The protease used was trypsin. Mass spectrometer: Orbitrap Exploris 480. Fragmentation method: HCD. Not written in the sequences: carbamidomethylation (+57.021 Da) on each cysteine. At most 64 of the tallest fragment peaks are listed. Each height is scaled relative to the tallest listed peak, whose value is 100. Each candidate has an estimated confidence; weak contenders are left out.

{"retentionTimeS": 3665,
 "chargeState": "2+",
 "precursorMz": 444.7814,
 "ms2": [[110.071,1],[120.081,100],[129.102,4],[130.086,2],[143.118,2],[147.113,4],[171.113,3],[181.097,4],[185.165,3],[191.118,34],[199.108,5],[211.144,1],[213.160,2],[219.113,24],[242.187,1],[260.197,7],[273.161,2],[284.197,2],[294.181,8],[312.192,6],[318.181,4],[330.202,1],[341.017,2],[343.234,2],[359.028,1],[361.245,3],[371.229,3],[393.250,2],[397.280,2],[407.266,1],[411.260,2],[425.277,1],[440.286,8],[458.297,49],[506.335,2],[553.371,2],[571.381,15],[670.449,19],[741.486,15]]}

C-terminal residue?
K, that is, lysine.

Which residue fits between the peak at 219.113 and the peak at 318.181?
The observed gap, 99.068, agrees with the residue mass of valine (V), 99.068.

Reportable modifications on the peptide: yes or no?
No, none to report.

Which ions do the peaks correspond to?
- y_1 +K, 147.113
- y_2 +I, 260.197
- y_3 +T, 361.245
- y_4 +P, 458.297
- y_5 +L, 571.381
- y_6 +V, 670.449
- y_7 +A, 741.486
- b_2 +FA, 219.113
- b_3 +V, 318.181
- y_1-H2O, 129.102
- y_1-NH3, 130.086
- y_2-H2O, 242.187
- y_3-H2O, 343.234
- y_4-H2O, 440.286
- y_5-H2O, 553.371
- a_2, 191.118
- AV-CO internal, 143.118
- AV internal, 171.113
- PT-H2O internal, 181.097
- VL-CO internal, 185.165
- PT internal, 199.108
- LP internal, 211.144
- VL internal, 213.160
- AVL internal, 284.197
- LPT-H2O internal, 294.181
- LPT internal, 312.192
- VLPT internal, 411.260
- LPTI internal, 425.277
- immonium F, 120.081

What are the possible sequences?
* FAVLPTIK 99%

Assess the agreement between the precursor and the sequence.
The error is +0.2 ppm relative to the theoretical m/z of 444.7813.

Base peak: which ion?
The ion immonium F accounts for m/z 120.081: the immonium ion of phenylalanine.

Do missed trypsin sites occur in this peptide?
There are none.

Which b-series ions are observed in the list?
b2 and b3.